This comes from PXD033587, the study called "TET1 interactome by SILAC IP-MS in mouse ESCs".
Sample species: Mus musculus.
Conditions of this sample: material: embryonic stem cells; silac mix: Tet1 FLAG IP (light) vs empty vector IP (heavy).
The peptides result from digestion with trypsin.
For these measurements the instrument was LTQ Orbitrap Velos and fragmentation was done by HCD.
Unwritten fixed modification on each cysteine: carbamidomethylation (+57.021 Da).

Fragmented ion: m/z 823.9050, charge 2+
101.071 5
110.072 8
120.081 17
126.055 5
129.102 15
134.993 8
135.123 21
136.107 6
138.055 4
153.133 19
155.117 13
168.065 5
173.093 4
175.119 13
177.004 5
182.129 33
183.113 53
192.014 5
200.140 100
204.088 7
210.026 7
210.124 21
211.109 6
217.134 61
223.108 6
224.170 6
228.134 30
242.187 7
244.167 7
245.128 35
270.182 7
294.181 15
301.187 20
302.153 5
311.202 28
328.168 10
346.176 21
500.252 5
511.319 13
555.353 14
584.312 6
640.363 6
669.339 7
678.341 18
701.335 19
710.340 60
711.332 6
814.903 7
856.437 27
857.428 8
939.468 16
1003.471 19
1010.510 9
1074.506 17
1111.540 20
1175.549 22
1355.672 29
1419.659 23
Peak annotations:
153.133: y1 +K[Label:13C(6)]
224.170: y2 +A
311.202: y3 +S
511.319: y5 +SI
640.363: y6 +E
856.437: y8 +SE
1003.471: y9 +M[Oxidation]
1074.506: y10 +A
1175.549: y11 +T
710.340: y13++ +PF
228.134: b2 +QV
135.123: y1-H2O
136.107: y1-NH3
939.468: y9-CH4SO
1010.510: y10-CH4SO
1355.672: y13-CH4SO
678.341: y13-CH4SO++
701.335: y13-H2O++
210.124: b2-H2O
211.109: b2-NH3
101.071: a1
200.140: a2
814.903: prec-H2O++
173.093: TA internal
217.134: PF-CO internal
245.128: PF internal
328.168: PFT-H2O internal
346.176: PFT internal
120.081: immonium F
Suggested sequence: QVPFTAM[Oxidation]SEESISAK[Label:13C(6)] (almost certain)
Modified residues: oxidation on M7 and a heavy SILAC label on K15; Formula: C64[13C]6H113N17O26S; Intensity explained: 66%; Bonds covered: 10 of 14; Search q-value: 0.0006; Source protein: DNA mismatch repair protein Msh2 (Msh2, P43247)